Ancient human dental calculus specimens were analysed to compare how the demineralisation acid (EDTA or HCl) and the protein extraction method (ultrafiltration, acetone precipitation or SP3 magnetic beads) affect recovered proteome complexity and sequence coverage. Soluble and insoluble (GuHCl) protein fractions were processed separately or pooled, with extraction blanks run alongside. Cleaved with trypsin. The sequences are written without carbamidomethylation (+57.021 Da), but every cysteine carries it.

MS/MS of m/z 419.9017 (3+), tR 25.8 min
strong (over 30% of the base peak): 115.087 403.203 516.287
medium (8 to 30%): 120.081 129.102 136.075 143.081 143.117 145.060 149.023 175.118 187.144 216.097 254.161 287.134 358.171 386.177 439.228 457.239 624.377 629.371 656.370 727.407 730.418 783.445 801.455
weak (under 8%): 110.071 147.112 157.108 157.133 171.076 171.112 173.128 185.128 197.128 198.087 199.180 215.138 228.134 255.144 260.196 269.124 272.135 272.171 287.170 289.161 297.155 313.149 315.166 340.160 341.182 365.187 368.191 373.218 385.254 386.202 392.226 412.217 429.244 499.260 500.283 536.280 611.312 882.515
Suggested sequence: AASGAVATIINNR
P(correct): 99%
Modifications: none
Formula: C52H92N18O18
Precursor mass error: -0.3 ppm
Bonds covered: 10 of 12
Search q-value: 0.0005
Order taken from the database: S3-G4
Identified fragments: {"a2+": 115.087, "b2+": 143.081, "internal-AV-CO": 143.117, "internal-SG": 145.060, "y1-H2O+": 157.108, "internal-AV": 171.112, "y1+": 175.118, "internal-TI-CO": 187.144, "internal-TI-H2O": 197.128, "internal-ASG-H2O": 198.087, "internal-TI": 215.138, "internal-ASG": 216.097, "internal-IN": 228.134, "b4-H2O+": 269.124, "y2-NH3+": 272.135, "b4+": 287.134, "y2+": 289.161, "internal-SGAV": 315.166, "b5-H2O+": 340.160, "b5+": 358.171, "y3-NH3+": 386.177, "y7-H2O++": 392.226, "y3+": 403.203, "a6+": 429.244, "b6-H2O+": 439.228, "b6+": 457.239, "y4-NH3+": 499.260, "y4+": 516.287, "b8-H2O+": 611.312, "y5+": 629.371, "y6+": 730.418, "y7-H2O+": 783.445, "y7+": 801.455, "y8-H2O+": 882.515}